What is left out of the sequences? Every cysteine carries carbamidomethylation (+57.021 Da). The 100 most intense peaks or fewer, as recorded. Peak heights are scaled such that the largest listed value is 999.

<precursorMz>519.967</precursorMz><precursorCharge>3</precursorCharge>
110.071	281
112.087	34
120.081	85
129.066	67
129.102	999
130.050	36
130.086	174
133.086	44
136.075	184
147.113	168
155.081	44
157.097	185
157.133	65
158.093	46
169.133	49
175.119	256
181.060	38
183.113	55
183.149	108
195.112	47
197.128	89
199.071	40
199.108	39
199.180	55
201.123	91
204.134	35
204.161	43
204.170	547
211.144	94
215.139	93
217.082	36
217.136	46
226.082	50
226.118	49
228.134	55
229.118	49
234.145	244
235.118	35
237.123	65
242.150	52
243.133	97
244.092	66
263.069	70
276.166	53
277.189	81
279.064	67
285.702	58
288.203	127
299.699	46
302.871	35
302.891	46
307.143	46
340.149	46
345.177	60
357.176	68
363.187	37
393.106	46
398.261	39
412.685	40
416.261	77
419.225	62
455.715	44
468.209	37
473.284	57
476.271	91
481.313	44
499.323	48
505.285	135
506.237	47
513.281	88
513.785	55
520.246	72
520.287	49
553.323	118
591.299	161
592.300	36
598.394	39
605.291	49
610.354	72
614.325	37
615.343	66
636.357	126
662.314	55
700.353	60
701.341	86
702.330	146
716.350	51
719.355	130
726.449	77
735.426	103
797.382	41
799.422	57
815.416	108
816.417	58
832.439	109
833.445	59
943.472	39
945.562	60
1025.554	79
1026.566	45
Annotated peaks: 129.102 [b(2)^2], 130.086 [y(1)-NH3], 147.113 [y(1)], 234.145 [y(2)], 299.699 [b(5)^2], 345.177 [y(3)-H2O], 357.176 [internal EVQ], 363.187 [y(3)], 476.271 [y(4)], 481.313 [b(4)-H2O], 499.323 [b(4)], 591.299 [y(5)], 592.300 [y(5) 13C], 598.394 [b(5)], 701.341 [y(6)-H2O], 702.330 [y(6)-NH3], 719.355 [y(6)], 726.449 [b(6)], 815.416 [y(7)-NH3], 816.417 [y(7)-NH3 13C], 832.439 [y(7)], 833.445 [y(7) 13C], 943.472 [y(8)-NH3]
Leading candidate: KKLEVQLQDLQ(+0.98)SK (prob. 0.99)
Modifications: deamidation on Q11
Elemental formula: C68H120N18O23
Matched intensity: 34%
Backbone bonds with an ion: 10 of 12
Source protein: Myosin-11 (Myh11, O08638)
Protein positions: 1255-1267
Measured neutral mass: 1556.879 Da

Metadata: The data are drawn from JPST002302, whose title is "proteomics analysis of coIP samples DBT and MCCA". The sample material stems from Mus musculus. The digest was prepared with trypsin. Acquisition details: instrument Q Exactive, fragmentation HCD.